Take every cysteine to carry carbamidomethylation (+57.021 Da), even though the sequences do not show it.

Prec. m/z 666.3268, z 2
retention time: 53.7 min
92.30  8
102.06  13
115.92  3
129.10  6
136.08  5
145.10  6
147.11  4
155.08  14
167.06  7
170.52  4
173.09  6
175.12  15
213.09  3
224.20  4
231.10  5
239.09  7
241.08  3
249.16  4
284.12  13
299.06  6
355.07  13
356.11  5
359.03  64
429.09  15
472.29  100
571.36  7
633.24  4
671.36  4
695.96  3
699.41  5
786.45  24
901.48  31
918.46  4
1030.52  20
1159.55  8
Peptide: ATEEDSQVPSIR
P(correct): 99%
Monoisotopic mass: 1330.6365 Da
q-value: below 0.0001
Protein match: Polypeptide N-acetylgalactosaminyltransferase 1 (Galnt1, O08912)
Annotated peaks:
imm E	102.06
a2	145.10
b2-H2O	155.08
b2	173.09
y1	175.12
internal TE-H2O	213.09
internal TE	231.10
b3-H2O	284.12
y4	472.29
y5	571.36
b6	633.24
y6	699.41
y7	786.45
y8	901.48
y9	1030.52
y10	1159.55

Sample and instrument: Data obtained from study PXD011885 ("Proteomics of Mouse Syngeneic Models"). Origin (species): Mus musculus. Lysis in 100 mM sodium carbonate; 20,000 g pellet as membrane fraction solubilised in RIPA; FASP digestion with trypsin/LysC; nano-LC C18 EASY-Spray column on Q Exactive, label-free (LFQ). Proteolysis: trypsin. Fragmentation: HCD; instrument: Q Exactive.